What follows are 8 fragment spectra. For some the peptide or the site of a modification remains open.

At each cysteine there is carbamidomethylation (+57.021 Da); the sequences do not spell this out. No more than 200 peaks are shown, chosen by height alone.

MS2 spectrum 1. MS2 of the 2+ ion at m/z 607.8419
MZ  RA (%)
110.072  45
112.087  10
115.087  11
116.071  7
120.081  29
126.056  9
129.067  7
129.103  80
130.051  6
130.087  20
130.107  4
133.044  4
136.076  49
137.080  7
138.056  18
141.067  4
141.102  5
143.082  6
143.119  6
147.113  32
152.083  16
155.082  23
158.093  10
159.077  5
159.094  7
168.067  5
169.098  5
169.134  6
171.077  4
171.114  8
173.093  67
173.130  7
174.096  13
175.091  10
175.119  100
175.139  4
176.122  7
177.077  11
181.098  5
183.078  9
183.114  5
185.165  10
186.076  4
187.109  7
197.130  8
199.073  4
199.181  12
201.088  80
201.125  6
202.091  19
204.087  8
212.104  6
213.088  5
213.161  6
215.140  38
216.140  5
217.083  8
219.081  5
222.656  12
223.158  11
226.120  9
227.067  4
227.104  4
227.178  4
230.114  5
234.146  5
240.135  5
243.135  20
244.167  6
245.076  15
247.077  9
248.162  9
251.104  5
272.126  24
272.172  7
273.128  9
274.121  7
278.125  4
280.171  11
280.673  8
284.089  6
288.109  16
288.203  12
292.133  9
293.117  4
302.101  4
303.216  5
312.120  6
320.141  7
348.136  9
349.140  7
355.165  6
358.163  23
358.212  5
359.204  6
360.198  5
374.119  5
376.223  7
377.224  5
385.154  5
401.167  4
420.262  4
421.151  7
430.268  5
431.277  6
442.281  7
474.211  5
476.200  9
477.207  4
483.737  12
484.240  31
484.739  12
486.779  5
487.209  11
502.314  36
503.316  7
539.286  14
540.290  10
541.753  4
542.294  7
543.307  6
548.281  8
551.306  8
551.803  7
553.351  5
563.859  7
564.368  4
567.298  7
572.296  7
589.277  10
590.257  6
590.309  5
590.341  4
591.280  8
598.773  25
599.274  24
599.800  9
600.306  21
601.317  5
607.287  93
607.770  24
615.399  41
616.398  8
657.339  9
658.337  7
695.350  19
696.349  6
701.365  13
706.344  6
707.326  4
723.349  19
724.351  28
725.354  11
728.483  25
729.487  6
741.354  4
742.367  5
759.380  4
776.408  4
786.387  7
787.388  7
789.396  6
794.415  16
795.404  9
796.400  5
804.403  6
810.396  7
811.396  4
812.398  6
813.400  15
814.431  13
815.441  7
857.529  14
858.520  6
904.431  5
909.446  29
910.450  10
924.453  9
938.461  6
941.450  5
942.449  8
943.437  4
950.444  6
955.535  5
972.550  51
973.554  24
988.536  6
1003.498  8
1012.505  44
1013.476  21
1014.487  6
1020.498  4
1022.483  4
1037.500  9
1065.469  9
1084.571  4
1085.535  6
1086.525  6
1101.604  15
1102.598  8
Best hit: LEDELIAQKR
Match confidence: almost certain, 99%
Precursor error: +2.1 ppm
Labelled peaks:
m/z 112.087: R-NH3 immonium
m/z 158.093: y1-NH3
m/z 175.119: y1
m/z 176.122: y1 13C
m/z 215.140: a2
m/z 216.140: a2 13C
m/z 243.135: b2
m/z 303.216: y2
m/z 358.163: b3
m/z 374.119: int. EDE
m/z 420.262: y7-H2O++
m/z 431.277: y3
m/z 486.779: y8++
m/z 487.209: b4
m/z 502.314: y4
m/z 503.316: y4 13C
m/z 542.294: y9-H2O++
m/z 551.306: y9++
m/z 551.803: y9++ 13C
m/z 615.399: y5
m/z 616.398: y5 13C
m/z 728.483: y6
m/z 729.487: y6 13C
m/z 857.529: y7
m/z 955.535: y8-NH3
m/z 972.550: y8
m/z 973.554: y8 13C
m/z 1084.571: y9-NH3
m/z 1101.604: y9
m/z 1102.598: y9 13C

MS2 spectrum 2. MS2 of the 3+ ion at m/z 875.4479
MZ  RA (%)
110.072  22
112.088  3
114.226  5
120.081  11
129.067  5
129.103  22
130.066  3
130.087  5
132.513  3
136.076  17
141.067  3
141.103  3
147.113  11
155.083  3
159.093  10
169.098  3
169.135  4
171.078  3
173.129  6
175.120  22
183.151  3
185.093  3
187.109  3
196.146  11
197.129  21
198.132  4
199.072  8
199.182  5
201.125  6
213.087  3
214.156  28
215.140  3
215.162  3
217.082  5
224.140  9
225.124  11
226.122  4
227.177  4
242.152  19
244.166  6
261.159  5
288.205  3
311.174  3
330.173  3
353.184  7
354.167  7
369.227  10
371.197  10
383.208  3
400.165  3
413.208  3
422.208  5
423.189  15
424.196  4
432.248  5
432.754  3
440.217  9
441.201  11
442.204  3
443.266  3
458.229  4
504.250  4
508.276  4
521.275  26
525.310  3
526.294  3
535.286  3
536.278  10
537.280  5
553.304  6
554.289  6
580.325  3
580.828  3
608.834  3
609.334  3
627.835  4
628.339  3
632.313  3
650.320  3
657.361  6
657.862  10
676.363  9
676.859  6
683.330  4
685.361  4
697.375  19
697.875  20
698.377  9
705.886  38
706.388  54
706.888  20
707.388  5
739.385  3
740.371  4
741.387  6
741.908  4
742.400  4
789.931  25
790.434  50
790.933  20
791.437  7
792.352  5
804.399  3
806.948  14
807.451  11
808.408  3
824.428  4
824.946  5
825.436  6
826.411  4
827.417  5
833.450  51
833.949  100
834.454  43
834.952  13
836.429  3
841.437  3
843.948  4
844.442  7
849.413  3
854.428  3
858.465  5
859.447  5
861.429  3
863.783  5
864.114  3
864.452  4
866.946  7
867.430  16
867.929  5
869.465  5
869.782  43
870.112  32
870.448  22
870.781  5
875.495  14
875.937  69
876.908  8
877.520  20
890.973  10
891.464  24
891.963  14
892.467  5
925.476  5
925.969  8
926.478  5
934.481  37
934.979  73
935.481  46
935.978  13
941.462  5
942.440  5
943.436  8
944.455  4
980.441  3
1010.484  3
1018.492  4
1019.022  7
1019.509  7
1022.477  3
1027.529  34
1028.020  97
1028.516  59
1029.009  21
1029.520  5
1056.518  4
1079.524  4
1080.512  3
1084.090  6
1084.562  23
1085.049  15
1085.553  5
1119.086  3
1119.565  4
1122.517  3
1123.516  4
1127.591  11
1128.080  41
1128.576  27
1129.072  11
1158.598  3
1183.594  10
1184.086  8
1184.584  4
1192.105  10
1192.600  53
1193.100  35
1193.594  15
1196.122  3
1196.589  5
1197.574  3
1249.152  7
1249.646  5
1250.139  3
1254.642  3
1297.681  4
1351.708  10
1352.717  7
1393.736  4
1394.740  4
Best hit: QLESLWSDSPAPPGPQAGPPSRPPR
Match confidence: almost certain, 99%
Precursor error: +2.9 ppm
Labelled peaks:
m/z 112.088: R-NH3 immonium
m/z 159.093: W immonium
m/z 175.120: y1
m/z 214.156: a2
m/z 215.162: a2 13C
m/z 224.140: b2-H2O
m/z 225.124: b2-NH3
m/z 226.122: int. AGP
m/z 242.152: b2
m/z 353.184: b3-H2O
m/z 354.167: b3-NH3
m/z 369.227: y3
m/z 371.197: b3
m/z 432.248: y8++
m/z 432.754: y8++ 13C
m/z 440.217: b4-H2O
m/z 441.201: b4-NH3
m/z 442.204: b4-NH3 13C
m/z 458.229: b4
m/z 553.304: b5-H2O
m/z 554.289: b5-NH3
m/z 580.325: y11++
m/z 580.828: y11++ 13C
m/z 608.834: y12++
m/z 609.334: y12++ 13C
m/z 657.361: y13++
m/z 657.862: y13++ 13C
m/z 697.375: y14-NH3++
m/z 697.875: y14-NH3++ 13C
m/z 698.377: y14-NH3++ 13C2
m/z 705.886: y14++
m/z 706.388: y14++ 13C
m/z 706.888: y14++ 13C2
m/z 707.388: y14++ 13C3
m/z 739.385: b6-H2O
m/z 740.371: b6-NH3
m/z 789.931: y16++
m/z 824.946: y17-NH3++
m/z 826.411: b7-H2O
m/z 833.450: y17++
m/z 833.949: y17++ 13C
m/z 834.454: y17++ 13C2
m/z 834.952: y17++ 13C3
m/z 869.782: precursor-NH3+++
m/z 870.112: precursor-NH3+++ 13C
m/z 870.448: precursor-NH3+++ 13C2
m/z 870.781: precursor-NH3+++ 13C3
m/z 890.973: y18++
m/z 925.476: y19-H2O++
m/z 925.969: y19-NH3++
m/z 926.478: y19-NH3++ 13C
m/z 934.481: y19++
m/z 934.979: y19++ 13C
m/z 935.481: y19++ 13C2
m/z 935.978: y19++ 13C3
m/z 942.440: b8-NH3
m/z 1019.022: y20-NH3++
m/z 1027.529: y20++
m/z 1119.565: b22-H2O++
m/z 1127.591: y22++
m/z 1183.594: y23-NH3++
m/z 1184.086: y23-NH3++ 13C
m/z 1184.584: y23-NH3++ 13C2
m/z 1192.105: y23++
m/z 1393.736: y14-NH3
m/z 1394.740: y14-NH3 13C

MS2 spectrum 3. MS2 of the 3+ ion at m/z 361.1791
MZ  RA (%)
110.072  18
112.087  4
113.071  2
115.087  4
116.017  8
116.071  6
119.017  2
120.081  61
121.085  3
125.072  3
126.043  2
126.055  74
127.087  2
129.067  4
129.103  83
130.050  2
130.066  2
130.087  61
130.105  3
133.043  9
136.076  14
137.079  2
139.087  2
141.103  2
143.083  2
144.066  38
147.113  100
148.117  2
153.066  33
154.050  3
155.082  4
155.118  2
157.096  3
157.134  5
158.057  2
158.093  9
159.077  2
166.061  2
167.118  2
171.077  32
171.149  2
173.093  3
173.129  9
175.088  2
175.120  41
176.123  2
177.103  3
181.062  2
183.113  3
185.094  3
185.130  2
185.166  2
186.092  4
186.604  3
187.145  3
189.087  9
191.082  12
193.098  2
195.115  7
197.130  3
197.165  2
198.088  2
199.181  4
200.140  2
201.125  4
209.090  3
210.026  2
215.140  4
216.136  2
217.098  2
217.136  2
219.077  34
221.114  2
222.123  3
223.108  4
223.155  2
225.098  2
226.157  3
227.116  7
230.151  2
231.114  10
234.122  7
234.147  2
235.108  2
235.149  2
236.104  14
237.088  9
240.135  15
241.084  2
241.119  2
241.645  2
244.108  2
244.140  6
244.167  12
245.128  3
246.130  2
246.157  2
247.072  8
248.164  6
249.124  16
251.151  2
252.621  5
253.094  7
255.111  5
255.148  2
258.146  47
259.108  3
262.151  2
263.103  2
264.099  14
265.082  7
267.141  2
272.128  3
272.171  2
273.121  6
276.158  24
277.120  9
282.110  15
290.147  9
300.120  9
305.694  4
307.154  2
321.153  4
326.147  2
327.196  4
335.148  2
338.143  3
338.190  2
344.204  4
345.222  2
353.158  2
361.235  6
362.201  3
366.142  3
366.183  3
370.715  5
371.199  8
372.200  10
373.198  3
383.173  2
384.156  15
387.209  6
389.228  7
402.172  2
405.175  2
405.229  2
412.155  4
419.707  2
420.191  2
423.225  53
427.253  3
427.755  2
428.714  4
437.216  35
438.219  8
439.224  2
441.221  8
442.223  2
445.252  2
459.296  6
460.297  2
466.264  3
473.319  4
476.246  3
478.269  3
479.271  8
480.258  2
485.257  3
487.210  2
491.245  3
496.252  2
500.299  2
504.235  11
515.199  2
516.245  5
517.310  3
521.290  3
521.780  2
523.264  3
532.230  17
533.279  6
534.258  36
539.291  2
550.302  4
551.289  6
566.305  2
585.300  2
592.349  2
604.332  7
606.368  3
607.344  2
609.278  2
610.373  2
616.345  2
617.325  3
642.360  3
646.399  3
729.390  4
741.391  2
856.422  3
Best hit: SRQCIFDR
Match confidence: almost certain, 99%
Precursor error: +1.9 ppm
Labelled peaks:
m/z 112.087: R-NH3 immonium
m/z 120.081: F immonium
m/z 121.085: F immonium 13C
m/z 133.043: C(cam) immonium
m/z 158.093: y1-NH3
m/z 175.120: y1
m/z 176.123: y1 13C
m/z 186.604: b3++
m/z 227.116: b2-NH3
m/z 244.140: b2
m/z 267.141: y4-NH3++
m/z 273.121: y2-NH3
m/z 290.147: y2
m/z 344.204: a3
m/z 372.200: b3
m/z 420.191: y3-NH3
m/z 437.216: y3
m/z 438.219: y3 13C
m/z 439.224: y3 13C2
m/z 504.235: a4
m/z 515.199: b4-NH3
m/z 532.230: b4
m/z 533.279: y4-NH3
m/z 550.302: y4

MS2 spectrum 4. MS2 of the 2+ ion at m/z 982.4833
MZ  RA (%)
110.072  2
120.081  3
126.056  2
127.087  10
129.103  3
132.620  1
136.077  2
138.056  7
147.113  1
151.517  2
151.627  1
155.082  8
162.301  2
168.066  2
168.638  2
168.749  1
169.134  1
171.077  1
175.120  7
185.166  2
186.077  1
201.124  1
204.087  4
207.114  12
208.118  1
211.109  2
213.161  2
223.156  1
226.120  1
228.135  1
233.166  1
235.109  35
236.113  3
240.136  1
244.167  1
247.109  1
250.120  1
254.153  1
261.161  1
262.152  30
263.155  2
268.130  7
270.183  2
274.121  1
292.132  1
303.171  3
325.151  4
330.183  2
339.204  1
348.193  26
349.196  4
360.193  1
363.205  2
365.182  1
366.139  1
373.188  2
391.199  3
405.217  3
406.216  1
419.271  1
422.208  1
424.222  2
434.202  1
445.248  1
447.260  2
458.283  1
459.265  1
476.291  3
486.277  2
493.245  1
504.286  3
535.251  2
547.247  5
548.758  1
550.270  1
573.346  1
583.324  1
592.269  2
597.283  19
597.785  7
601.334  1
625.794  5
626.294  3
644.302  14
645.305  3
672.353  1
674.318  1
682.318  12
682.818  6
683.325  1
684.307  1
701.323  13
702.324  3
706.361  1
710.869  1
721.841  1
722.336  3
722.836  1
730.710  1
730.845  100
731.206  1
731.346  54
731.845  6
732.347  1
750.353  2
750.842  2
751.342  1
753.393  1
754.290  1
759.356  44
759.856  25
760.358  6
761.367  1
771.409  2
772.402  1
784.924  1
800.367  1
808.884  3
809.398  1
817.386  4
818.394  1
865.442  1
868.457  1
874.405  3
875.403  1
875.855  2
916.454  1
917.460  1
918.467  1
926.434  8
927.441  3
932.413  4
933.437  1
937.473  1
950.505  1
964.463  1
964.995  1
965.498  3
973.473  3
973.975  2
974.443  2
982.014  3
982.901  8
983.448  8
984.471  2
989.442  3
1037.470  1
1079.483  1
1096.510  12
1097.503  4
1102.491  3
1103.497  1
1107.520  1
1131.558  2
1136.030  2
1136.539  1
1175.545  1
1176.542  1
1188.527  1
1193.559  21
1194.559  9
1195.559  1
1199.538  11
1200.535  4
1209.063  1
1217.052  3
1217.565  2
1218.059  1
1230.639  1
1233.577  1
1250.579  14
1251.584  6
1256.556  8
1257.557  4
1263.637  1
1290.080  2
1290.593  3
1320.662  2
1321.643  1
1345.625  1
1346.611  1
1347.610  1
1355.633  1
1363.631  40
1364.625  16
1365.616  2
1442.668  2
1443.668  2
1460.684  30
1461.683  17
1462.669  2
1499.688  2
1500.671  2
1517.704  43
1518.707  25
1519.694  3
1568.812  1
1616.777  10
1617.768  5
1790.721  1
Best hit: unidentified

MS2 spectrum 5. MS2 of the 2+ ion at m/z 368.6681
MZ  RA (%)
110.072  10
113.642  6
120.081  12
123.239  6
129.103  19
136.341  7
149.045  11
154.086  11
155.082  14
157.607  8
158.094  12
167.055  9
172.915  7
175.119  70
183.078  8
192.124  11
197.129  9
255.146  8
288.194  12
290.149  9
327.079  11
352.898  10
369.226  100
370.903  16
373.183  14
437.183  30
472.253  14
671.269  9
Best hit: unidentified

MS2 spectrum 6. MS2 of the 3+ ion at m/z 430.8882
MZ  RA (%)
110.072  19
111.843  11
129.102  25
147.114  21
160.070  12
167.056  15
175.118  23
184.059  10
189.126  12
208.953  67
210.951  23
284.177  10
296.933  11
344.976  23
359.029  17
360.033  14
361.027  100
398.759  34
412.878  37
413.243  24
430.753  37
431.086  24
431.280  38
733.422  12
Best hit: no reliable match

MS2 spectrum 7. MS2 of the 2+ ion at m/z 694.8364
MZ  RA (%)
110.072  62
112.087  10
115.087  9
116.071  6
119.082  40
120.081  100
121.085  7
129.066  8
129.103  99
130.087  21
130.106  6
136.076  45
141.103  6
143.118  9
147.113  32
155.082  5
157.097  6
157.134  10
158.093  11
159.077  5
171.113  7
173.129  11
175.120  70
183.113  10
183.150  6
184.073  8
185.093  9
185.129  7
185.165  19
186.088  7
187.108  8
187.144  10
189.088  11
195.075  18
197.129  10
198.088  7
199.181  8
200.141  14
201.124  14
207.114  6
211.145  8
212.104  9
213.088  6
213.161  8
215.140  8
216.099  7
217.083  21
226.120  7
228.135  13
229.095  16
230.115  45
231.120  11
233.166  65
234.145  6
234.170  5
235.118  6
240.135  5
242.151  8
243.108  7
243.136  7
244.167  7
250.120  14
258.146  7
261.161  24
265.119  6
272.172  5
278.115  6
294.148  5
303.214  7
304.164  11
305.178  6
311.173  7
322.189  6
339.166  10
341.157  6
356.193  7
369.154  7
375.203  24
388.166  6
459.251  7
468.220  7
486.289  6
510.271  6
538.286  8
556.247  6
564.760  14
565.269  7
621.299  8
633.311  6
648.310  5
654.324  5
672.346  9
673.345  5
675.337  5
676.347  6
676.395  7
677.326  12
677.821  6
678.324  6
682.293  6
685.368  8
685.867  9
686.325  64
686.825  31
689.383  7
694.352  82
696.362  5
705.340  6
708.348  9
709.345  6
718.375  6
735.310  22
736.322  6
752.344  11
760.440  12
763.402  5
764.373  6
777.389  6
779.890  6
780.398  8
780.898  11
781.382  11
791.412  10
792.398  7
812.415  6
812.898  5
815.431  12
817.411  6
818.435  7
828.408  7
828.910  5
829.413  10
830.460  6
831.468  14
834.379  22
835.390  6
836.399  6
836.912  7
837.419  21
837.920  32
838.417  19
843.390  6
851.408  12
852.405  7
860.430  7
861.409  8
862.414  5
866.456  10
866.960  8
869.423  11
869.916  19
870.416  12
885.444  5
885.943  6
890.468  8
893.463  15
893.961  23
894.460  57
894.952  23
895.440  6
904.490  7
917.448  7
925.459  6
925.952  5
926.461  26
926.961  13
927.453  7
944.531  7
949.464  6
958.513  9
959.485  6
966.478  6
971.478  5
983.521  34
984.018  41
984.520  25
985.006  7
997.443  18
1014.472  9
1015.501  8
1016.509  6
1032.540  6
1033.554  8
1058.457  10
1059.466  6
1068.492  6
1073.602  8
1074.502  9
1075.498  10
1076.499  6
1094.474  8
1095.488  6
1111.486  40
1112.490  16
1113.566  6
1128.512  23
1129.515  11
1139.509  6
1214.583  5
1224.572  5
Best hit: unknown

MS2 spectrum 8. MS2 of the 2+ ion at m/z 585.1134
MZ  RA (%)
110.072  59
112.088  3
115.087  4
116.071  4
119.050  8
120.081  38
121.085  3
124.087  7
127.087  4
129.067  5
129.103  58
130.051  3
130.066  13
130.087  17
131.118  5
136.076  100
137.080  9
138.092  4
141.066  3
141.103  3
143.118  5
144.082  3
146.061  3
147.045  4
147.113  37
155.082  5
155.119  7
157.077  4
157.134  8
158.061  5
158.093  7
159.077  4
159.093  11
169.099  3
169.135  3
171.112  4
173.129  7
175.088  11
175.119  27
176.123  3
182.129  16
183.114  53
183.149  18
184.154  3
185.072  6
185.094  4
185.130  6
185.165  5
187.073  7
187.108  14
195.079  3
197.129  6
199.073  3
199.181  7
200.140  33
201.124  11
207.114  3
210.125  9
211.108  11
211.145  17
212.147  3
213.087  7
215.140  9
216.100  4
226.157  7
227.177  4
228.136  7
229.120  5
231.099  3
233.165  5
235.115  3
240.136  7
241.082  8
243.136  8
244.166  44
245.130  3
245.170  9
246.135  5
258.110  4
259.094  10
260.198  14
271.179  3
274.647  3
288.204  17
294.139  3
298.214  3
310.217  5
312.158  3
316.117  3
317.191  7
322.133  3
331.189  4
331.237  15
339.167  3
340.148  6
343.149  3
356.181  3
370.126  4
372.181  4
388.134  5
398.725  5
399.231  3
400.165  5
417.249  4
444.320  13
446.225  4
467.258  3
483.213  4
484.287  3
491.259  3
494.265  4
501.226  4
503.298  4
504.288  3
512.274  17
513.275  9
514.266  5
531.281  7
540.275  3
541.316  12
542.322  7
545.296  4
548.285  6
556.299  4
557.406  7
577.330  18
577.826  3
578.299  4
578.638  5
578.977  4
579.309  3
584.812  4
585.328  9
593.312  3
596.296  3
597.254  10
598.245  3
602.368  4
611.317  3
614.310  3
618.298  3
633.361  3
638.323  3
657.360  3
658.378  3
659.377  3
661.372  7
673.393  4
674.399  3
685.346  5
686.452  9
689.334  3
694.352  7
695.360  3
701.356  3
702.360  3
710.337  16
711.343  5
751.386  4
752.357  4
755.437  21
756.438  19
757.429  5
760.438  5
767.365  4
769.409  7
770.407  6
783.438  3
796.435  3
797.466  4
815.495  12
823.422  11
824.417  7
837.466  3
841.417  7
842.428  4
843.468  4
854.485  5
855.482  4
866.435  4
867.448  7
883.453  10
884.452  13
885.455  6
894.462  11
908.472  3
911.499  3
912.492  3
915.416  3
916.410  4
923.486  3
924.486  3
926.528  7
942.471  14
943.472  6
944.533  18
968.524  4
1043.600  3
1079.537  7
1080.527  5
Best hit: no peptide assigned

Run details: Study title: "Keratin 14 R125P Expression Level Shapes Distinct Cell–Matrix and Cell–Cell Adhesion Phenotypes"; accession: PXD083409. The sample was obtained from Homo sapiens. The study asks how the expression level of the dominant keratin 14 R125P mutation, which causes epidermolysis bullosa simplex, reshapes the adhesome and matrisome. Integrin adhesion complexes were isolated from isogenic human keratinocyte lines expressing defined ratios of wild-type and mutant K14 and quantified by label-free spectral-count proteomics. Conditions of this sample: material: integrin adhesion complexes from keratinocytes; time: 72 h culture; extract: DTBP-crosslinked integrin adhesion complex isolation, in-gel trypsin digestion. The peptides come from proteins digested with trypsin. Measured on Q Exactive HF.